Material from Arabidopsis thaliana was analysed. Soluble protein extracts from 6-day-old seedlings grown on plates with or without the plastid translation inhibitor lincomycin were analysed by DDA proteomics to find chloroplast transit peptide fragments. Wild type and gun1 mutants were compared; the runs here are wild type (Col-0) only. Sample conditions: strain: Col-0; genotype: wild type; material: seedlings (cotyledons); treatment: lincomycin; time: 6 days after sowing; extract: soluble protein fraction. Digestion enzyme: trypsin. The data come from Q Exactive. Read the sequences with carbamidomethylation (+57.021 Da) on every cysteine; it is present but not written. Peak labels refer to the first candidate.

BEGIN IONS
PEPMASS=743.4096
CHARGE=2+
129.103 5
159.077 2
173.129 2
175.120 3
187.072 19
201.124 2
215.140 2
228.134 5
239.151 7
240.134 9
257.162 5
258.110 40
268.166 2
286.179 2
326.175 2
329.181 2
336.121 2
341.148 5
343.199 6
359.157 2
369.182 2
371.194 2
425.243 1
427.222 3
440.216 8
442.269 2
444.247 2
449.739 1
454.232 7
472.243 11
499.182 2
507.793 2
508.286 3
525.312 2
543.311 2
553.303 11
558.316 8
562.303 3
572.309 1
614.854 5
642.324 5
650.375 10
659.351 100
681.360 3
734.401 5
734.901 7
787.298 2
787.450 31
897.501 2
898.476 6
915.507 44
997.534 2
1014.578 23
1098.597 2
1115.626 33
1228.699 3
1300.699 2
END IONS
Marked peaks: a2 159.08; int(TV-CO) 173.13; y1 175.12; b2 187.07; int(TV) 201.12; int(LT) 215.14; int(VQ) 228.13; int(QK) 257.16; b3 258.11; int(ALT-H2O) 268.17; int(ALT) 286.18; int(TVQ) 329.18; a4 343.20; b4 371.19; int(LTVQ) 442.27; a5 444.25; y8-NH3 2+ 449.74; b5-H2O 454.23; b5 472.24; y9 2+ 507.79; b6-H2O 553.30; y10 2+ 558.32; y5 562.30; y11 2+ 614.85; y6-NH3 642.32; y12 2+ 650.38; y6 659.35; b7-H2O 681.36; precursor-H2O 2+ 734.40; precursor-NH3 2+ 734.90; y7 787.45; y8-H2O 897.50; y8-NH3 898.48; y8 915.51; y9-NH3 997.53; y9 1014.58; y10-NH3 1098.60; y10 1115.63; y11 1228.70
Suggested sequence: GEALTVQKPGTQTR
How sure: almost certain, 99%
Modified residues: none
Formula: C62H108N20O22
Calculated monoisotopic mass: 1484.7947 Da
Explained intensity: 88%
Order not shown by the fragments: G1-E2, G10-T13